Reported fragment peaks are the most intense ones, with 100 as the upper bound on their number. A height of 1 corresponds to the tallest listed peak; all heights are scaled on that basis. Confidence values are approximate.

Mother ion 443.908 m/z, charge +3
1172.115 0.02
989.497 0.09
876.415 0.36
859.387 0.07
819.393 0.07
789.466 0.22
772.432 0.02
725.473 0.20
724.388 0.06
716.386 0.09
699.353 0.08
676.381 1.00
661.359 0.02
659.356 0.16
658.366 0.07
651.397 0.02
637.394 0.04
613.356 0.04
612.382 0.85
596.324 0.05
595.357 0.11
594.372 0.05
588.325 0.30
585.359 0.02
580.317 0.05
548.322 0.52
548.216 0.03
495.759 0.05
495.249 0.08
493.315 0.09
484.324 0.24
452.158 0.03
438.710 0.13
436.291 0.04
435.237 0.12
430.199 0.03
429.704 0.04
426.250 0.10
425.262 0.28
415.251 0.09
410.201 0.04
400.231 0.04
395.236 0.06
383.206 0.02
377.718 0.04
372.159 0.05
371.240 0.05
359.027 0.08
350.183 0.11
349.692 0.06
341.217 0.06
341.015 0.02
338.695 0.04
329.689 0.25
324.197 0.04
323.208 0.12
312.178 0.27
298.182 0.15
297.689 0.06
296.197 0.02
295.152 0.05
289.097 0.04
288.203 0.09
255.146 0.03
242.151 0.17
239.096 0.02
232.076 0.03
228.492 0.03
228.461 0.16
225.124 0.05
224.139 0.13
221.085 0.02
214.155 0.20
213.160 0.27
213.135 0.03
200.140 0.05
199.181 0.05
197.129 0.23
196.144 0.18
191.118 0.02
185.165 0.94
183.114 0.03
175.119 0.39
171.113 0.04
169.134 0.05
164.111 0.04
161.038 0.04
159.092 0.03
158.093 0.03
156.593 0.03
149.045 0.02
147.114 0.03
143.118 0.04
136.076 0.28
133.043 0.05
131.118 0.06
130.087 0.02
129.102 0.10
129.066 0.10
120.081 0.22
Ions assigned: 175.119 [y1 +R]; 312.178 [y2 +H]; 156.593 [y2²⁺]; 425.262 [y3 +L]; 213.135 [y3²⁺]; 588.325 [y4 +Y]; 716.386 [y5 +Q]; 819.393 [y6 +C]; 410.201 [y6²⁺]; 876.415 [y7 +G]; 438.710 [y7²⁺]; 989.497 [y8 +L]; 495.249 [y8²⁺]; 242.151 [b2 +QI]; 341.217 [b3 +V]; 158.093 [y1-NH3]; 295.152 [y2-NH3]; 699.353 [y5-NH3]; 350.183 [y5-NH3²⁺]; 859.387 [y7-NH3]; 430.199 [y7-NH3²⁺]; 224.139 [b2-H2O]; 225.124 [b2-NH3]; 323.208 [b3-H2O]; 324.197 [b3-NH3]; 436.291 [b4-H2O]; 493.315 [b5-H2O]; 596.324 [b6-H2O]; 724.388 [b7-H2O]; 214.155 [a2]; 289.097 [internal GCQ]; 452.158 [internal GCQY]; 136.076 [Imm-Y]
Shortlist: {"QIVLGCQYLHR": "firm"}
Mods: none
Molecular formula: C59H96N18O15S
Calculated monoisotopic mass: 1328.7023 Da
Matched intensity: 33%
Backbone bonds with an ion: 9 of 10
Source protein: Serine/threonine-protein kinase PLK1 (PLK1, P53350)
Location: 159-169
Species: Homo sapiens
Residues whose order the peaks leave open: Q1-I2
Apparently also in the isolation window: VLQLM(ox)LR, 2+, precursor 444.77. Ions: 213.160 [b2]; 288.203 [y2]; 435.237 [y3]; 548.322 [y4]; 676.381 [y5]; 789.466 [y6]

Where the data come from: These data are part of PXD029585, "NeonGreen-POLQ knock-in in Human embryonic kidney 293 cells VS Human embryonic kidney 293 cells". The sample analysed here came from Homo sapiens. The sample: strain: HEK-293T; material: nuclear extract; extract: mNeonGreen-Trap immunoprecipitation. The digestion used trypsin. Precursors were fragmented using HCD; instrument: Orbitrap Exploris 480.